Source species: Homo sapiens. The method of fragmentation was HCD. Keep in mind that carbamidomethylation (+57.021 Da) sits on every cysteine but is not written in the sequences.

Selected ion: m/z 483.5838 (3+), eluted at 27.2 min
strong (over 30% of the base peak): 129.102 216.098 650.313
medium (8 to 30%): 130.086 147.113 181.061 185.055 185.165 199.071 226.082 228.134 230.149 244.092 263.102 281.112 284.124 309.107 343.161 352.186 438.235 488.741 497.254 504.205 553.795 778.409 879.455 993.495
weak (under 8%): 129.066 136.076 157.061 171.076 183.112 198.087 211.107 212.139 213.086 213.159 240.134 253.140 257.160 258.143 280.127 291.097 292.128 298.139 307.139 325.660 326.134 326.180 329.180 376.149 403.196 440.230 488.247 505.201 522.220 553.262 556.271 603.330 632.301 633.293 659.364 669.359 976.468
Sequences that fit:
1) NEVLNTKPDYQK | 99%
Mods: none | Formula: C63H101N17O22 | Theoretical neutral mass: 1447.7307 Da | Mass error: -0.8 ppm | Explained intensity: 73% | Neutral mass: 1447.730 Da | Residues the ladder does not order: N1-E2, Y10-Q11
What each peak is: 650.313 = y5, 129.102 = y1-H2O, 216.098 = a2, 438.235 = y3, 553.795 = y9²⁺, 226.082 = b2-H2O, 497.254 = y8²⁺, 244.092 = b2, 147.113 = y1, 185.165 = int(VL-CO), 879.455 = y7, 488.741 = y8-NH3²⁺, 230.149 = int(TK), 993.495 = y8, 504.205 = int(PDYQ), 778.409 = y6, 228.134 = int(LN), 130.086 = y1-NH3, 343.161 = b3, 213.159 = int(VL), 212.139 = int(TK-H2O), 292.128 = int(YQ), 603.330 = y10²⁺, 325.660 = y5²⁺, 376.149 = int(PDY), 633.293 = y5-NH3, 258.143 = y2-NH3, 213.086 = int(PD), 136.076 = Imm-Y, 553.262 = y4, 632.301 = y5-H2O, 440.230 = y7²⁺, 976.468 = y8-NH3, 329.180 = int(LNT), 488.247 = y8-H2O²⁺, 211.107 = y3-NH3²⁺, 326.134 = b3-NH3, 257.160 = y2-H2O